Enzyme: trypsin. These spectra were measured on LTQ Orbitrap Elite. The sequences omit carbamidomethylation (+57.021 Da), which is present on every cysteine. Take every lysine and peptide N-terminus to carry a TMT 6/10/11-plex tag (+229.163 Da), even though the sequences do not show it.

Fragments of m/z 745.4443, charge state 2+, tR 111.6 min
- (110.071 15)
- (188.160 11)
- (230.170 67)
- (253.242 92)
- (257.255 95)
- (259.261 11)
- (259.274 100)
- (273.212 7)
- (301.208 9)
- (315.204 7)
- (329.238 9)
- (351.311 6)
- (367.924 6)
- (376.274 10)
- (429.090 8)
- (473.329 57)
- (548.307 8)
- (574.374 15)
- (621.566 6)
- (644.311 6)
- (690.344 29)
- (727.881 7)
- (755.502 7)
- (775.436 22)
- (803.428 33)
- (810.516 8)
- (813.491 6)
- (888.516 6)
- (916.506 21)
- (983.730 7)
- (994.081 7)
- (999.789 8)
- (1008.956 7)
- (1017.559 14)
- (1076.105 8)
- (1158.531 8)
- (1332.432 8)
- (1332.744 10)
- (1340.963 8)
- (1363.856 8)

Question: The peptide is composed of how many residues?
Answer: Number of residues: 10.

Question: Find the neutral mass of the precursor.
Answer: Taking the proton mass 1.00728 off the m/z and then multiplying by 2 gives 1488.874 Da.

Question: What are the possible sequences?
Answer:
1) ASGMNIITPK: very high

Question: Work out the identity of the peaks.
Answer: 230.170 -> tag ion; 273.212 -> a1; 301.208 -> b1; 376.274 -> y1; 473.329 -> y2; 574.374 -> y3; 690.344 -> b5; 775.436 -> a6; 803.428 -> b6; 888.516 -> a7; 916.506 -> b7; 1017.559 -> b8

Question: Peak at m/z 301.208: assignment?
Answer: The peak at m/z 301.208 is the ion b1, which here means the first residue (A), charge 1+.

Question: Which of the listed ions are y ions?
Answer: y1, y2 and y3.

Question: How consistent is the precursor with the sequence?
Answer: The error is 0.0 ppm, given a calculated m/z of 745.4443.